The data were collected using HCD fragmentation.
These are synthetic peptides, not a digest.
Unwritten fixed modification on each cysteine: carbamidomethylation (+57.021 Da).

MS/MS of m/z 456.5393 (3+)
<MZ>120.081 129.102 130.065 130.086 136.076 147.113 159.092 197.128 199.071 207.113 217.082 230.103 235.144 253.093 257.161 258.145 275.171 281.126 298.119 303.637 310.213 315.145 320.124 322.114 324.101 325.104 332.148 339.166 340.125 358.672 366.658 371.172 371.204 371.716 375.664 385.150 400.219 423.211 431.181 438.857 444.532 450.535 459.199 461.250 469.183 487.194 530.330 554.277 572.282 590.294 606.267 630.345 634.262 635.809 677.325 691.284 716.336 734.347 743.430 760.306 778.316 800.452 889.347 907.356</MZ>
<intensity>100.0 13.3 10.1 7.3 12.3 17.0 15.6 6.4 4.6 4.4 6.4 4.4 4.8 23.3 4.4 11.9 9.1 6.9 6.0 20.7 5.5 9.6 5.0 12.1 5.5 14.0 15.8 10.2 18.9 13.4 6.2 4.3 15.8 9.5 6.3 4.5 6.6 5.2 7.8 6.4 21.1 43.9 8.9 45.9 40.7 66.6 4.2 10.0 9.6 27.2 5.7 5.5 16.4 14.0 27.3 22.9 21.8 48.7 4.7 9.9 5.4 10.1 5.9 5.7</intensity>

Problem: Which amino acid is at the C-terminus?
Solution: Lysine (K)

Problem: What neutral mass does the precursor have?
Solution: Neutral mass = 3 × (m/z − 1.00728) = 1366.596 Da.

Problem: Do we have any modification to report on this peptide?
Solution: The answer is no.

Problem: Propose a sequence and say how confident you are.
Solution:
#1 DHSFFGSEWQK, very high, 99%

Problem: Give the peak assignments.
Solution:
  120.081 Imm-F
  129.102 y1-H2O
  130.086 y1-NH3
  147.113 y1
  159.092 Imm-W
  199.071 internal-SE-H2O
  217.082 internal-SE
  253.093 b2
  257.161 y2-H2O
  258.145 y2-NH3
  275.171 y2
  315.145 internal-WQ
  322.114 b3-H2O
  339.166 y5++
  340.125 b3
  358.672 y6-H2O++
  450.535 precursor-H2O+++
  459.199 a4
  461.250 y3
  469.183 b4-H2O
  487.194 b4
  572.282 y4-H2O
  590.294 y4
  606.267 a5
  634.262 b5
  677.325 y5
  691.284 b6
  716.336 y6-H2O
  734.347 y6
  760.306 b7-H2O
  778.316 b7
  889.347 b8-H2O
  907.356 b8